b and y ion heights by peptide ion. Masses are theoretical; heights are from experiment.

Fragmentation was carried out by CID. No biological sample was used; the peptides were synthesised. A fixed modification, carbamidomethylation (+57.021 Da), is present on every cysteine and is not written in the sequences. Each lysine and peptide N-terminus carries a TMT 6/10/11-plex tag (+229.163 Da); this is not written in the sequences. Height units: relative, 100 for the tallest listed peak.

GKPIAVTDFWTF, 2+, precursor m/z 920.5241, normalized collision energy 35
512.850: 11 "b6++"
563.373: 6 "b7++"
620.887: 98 "b8++"
644.450: 9 "b2"
694.421: 100 "b9++"
787.461: 38 "b10++"
816.356: 13 "y6"
837.985: 57 "b11++"
854.586: 7 "b4"
925.624: 4 "b5"
1024.692: 11 "b6"
1125.740: 4 "b7"
1196.599: 2 "y10"
1240.767: 9 "b8"
1387.835: 9 "b9"
1573.914: 2 "b10"

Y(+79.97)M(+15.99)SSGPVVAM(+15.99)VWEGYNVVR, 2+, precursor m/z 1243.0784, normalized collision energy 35
373.256: 4 "y3"
473.200: 13 "b1"
487.299: 11 "y4"
620.235: 8 "b2"
650.362: 11 "y5"
670.327: 2 "y11++"
707.267: 100 "b3"
719.861: 2 "y12++"
769.395: 6 "y13++"
794.299: 6 "b4"
817.922: 2 "y14++"
836.426: 32 "y7"
846.432: 1 "y15++"
851.321: 14 "b5"
889.948: 2 "y16++"
933.464: 2 "y17++"
948.374: 5 "b6"
1006.982: 3 "y18++"
1022.505: 61 "y8"
1047.442: 37 "b7"
1121.574: 41 "y9"
1146.510: 69 "b8"
1217.547: 39 "b9"
1268.609: 15 "y10"
1339.646: 60 "y11"
1364.583: 10 "b10"
1438.715: 32 "y12"
1463.651: 23 "b11"
1537.783: 2 "y13"
1634.836: 22 "y14"
1649.731: 14 "b12"
1691.857: 33 "y15"
1778.773: 42 "b13"
1835.795: 4 "b14"
1865.921: 5 "y17"
1998.858: 5 "b15"

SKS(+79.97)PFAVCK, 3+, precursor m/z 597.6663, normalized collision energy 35
317.202: 4 "b1"
318.191: 2 "y3++"
337.734: 11 "b2++"
376.276: 16 "y1"
421.233: 22 "b3++"
427.244: 1 "y5++"
469.759: 2 "b4++"
475.770: 19 "y6++"
536.306: 34 "y2"
543.293: 35 "b5++"
559.269: 63 "y7++"
578.812: 53 "b6++"
628.346: 17 "b7++"
635.375: 32 "y3"
674.460: 2 "b2"
706.412: 30 "y4"
708.362: 4 "b8++"
737.898: 2 "y8++"
853.480: 2 "y5"
950.533: 100 "y6"

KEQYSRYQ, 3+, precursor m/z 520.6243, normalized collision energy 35
294.218: 32 "b1++"
310.140: 21 "y2"
358.672: 95 "y5++"
422.701: 53 "y6++"
466.241: 32 "y3"
487.222: 11 "y7++"
504.300: 100 "b4++"
547.816: 63 "b5++"
553.273: 21 "y4"
587.428: 11 "b1"
625.867: 37 "b6++"
707.398: 26 "b7++"
716.336: 58 "y5"
844.395: 47 "y6"
973.437: 16 "y7"

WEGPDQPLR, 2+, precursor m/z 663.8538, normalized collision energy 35
385.256: 4 "y3"
416.250: 8 "b1"
513.314: 69 "y4"
545.292: 21 "b2"
602.314: 5 "b3"
725.394: 2 "y6"
782.416: 19 "y7"
814.393: 100 "b5"
911.458: 7 "y8"
942.452: 13 "b6"
1152.589: 6 "b8"

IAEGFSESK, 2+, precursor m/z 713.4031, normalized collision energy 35
343.254: 47 "b1"
376.276: 13 "y1"
413.729: 2 "y5++"
414.291: 35 "b2"
463.308: 61 "y2"
542.280: 4 "y8++"
543.334: 77 "b3"
592.350: 15 "y3"
600.355: 22 "b4"
679.382: 42 "y4"
747.424: 24 "b5"
826.451: 17 "y5"
834.456: 14 "b6"
883.472: 95 "y6"
963.498: 40 "b7"
1012.515: 37 "y7"
1050.531: 10 "b8"
1083.552: 100 "y8"

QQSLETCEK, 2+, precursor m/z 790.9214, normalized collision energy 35
358.229: 61 "b1"
376.276: 55 "y1"
383.702: 1 "y4++"
486.287: 41 "b2"
504.765: 9 "y6++"
505.318: 28 "y2"
573.319: 49 "b3"
612.311: 2 "y8++"
665.349: 42 "y3"
686.403: 51 "b4"
766.397: 100 "y4"
815.446: 89 "b5"
895.439: 66 "y5"
916.494: 26 "b6"
1008.523: 51 "y6"
1076.524: 9 "b7"
1095.555: 63 "y7"
1205.567: 78 "b8"
1223.614: 95 "y8"

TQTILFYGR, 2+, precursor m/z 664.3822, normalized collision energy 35
232.140: 3 "y2"
271.640: 1 "y4++"
328.182: 3 "y5++"
331.218: 16 "b1"
384.724: 1 "y6++"
395.204: 9 "y3"
459.276: 16 "b2"
542.272: 25 "y4"
560.324: 27 "b3"
655.356: 100 "y5"
673.408: 38 "b4"
768.440: 17 "y6"
786.492: 69 "b5"
869.488: 23 "y7"
933.561: 55 "b6"
997.547: 31 "y8"
1096.624: 14 "b7"
1153.646: 17 "b8"

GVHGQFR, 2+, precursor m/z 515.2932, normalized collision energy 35
175.119: 26 "y1"
287.192: 26 "b1"
290.674: 6 "b4++"
322.187: 16 "y2"
354.703: 100 "b5++"
372.201: 6 "y6++"
386.260: 56 "b2"
428.237: 37 "b6++"
450.246: 6 "y3"
523.319: 34 "b3"
580.340: 30 "b4"
644.326: 65 "y5"
708.399: 62 "b5"
743.395: 14 "y6"
855.467: 51 "b6"

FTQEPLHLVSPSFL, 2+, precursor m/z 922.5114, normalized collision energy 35
279.170: 3 "y2"
377.239: 4 "b1"
463.255: 27 "y4"
478.286: 3 "b2"
541.795: 100 "b7++"
550.287: 28 "y5"
598.337: 86 "b8++"
606.345: 7 "b3"
647.871: 76 "b9++"
649.356: 4 "y6"
683.872: 4 "y12++"
691.388: 49 "b10++"
734.396: 4 "y13++"
735.387: 52 "b4"
739.914: 10 "b11++"
762.440: 6 "y7"
783.430: 10 "b12++"
832.440: 9 "b5"
856.964: 27 "b13++"
899.499: 18 "y8"
945.524: 57 "b6"
1082.583: 40 "b7"
1109.635: 12 "y10"
1195.667: 37 "b8"
1238.678: 2 "y11"
1294.736: 80 "b9"
1381.768: 29 "b10"
1467.784: 2 "y13"

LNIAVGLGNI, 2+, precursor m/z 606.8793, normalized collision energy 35
246.145: 5 "y2"
303.166: 14 "y3"
343.254: 13 "b1"
416.250: 6 "y4"
457.297: 8 "b2"
473.272: 53 "y5"
570.381: 14 "b3"
572.340: 28 "y6"
641.418: 38 "b4"
643.377: 9 "y7"
740.487: 100 "b5"
756.461: 1 "y8"
797.508: 27 "b6"
910.592: 47 "b7"
967.614: 18 "b8"
1081.657: 2 "b9"

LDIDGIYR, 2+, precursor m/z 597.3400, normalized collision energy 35
175.119: 2 "y1"
338.182: 2 "y2"
343.254: 7 "b1"
458.281: 35 "b2"
508.288: 100 "y4"
571.365: 5 "b3"
623.315: 2 "y5"
686.392: 98 "b4"
736.399: 29 "y6"
743.414: 10 "b5"
851.426: 9 "y7"
856.498: 21 "b6"
1019.561: 11 "b7"

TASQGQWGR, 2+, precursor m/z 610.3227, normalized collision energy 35
175.119: 6 "y1"
232.140: 5 "y2"
273.643: 2 "y4++"
331.218: 28 "b1"
366.183: 2 "y6++"
402.255: 26 "b2"
418.220: 13 "y3"
445.217: 5 "y8++"
489.287: 26 "b3"
546.278: 10 "y4"
603.300: 30 "y5"
617.346: 20 "b4"
674.367: 20 "b5"
731.358: 13 "y6"
802.426: 100 "b6"
818.390: 47 "y7"
889.427: 65 "y8"
988.505: 32 "b7"
1045.526: 38 "b8"

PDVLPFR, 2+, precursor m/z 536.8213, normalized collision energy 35
175.119: 11 "y1"
419.240: 9 "y3"
442.250: 100 "b2"
532.324: 4 "y4"
541.318: 10 "b3"
631.393: 84 "y5"
654.402: 46 "b4"
746.420: 3 "y6"
751.455: 2 "b5"
898.524: 22 "b6"